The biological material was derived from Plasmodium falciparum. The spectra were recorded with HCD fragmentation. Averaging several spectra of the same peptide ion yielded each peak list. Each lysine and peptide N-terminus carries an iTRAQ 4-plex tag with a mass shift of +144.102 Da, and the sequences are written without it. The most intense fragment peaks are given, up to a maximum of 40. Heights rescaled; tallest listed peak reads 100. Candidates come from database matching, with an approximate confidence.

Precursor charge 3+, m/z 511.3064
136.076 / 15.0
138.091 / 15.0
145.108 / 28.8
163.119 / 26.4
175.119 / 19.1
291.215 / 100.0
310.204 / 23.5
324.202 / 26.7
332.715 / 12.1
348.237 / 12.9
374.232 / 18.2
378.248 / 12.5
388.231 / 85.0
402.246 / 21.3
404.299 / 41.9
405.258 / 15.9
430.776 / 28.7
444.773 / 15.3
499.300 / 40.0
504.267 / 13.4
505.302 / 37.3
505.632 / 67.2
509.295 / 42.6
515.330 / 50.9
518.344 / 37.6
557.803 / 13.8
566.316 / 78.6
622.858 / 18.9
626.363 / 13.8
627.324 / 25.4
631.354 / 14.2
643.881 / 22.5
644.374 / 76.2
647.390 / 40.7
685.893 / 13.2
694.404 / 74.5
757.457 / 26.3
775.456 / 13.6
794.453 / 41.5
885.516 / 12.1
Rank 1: TKEQIENLLR
Confidence: high
Calculated mass: 1530.8973 Da
Cleavages seen: 8 of 9
Order not shown by the fragments: K2-E3
Ions assigned:
- 145.108: cleaved tag
- 175.119: y1
- 324.202: b3++
- 388.231: b4++
- 402.246: int. KE
- 444.773: b5++
- 505.302: precursor-H2O+++
- 505.632: precursor-NH3+++
- 509.295: b6++
- 515.330: y4
- 557.803: b7-NH3++
- 566.316: b7++
- 622.858: b8++
- 626.363: y5-H2O
- 643.881: y9++
- 644.374: y5
- 757.457: y6
- 775.456: b4
- 885.516: y7